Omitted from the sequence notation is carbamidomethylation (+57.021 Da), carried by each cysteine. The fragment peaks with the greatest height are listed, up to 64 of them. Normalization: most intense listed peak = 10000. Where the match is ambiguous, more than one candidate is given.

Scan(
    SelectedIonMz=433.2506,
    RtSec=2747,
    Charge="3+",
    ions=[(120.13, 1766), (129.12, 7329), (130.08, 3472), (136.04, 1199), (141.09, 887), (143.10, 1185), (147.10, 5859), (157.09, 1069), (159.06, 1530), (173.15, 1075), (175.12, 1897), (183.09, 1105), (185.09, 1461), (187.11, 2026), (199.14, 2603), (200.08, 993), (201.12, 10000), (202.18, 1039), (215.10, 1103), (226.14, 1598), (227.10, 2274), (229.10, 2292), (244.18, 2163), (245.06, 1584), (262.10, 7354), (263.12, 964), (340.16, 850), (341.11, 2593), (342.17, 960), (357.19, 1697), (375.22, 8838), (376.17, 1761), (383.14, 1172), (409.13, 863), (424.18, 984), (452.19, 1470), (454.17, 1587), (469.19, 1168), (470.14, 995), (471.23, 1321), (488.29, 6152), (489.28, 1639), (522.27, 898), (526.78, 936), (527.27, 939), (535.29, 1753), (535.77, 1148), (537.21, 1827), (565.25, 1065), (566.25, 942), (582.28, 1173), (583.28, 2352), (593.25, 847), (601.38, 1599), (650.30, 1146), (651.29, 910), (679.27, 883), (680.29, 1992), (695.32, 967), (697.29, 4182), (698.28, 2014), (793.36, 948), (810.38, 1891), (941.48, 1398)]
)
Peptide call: DLKPENILLDK 50%; DIKPENILLDK 50%
Mass alone cannot separate the I and L versions.
Observed mass: 1296.730 Da
Fragment assignments for the leading candidate: 147.10 [y1], 262.10 [y2], 375.22 [y3], 488.29 [y4], 601.38 [y5], 941.48 [y8], 535.29 [y9^2], 229.10 [b2], 454.17 [b4], 583.28 [b5], 697.29 [b6], 810.38 [b7], 129.12 [y1-18], 565.25 [b5-18], 679.27 [b6-18], 201.12 [a2], 340.16 [b3-17 or b6-18^2], 357.19 [b3 or y3-18], 471.23 [y8^2 or y4-17], 376.17 [y3+i], 489.28 [y4+i], 698.28 [b6+i]

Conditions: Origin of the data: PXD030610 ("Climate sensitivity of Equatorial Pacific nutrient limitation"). Sample conditions: organism: marine plankton community; material: filtered near-surface seawater particles. The enzyme used for digestion was trypsin. Mass spectrometer used: Orbitrap Fusion. MS2 resolution: low (0.5 m/z tolerance).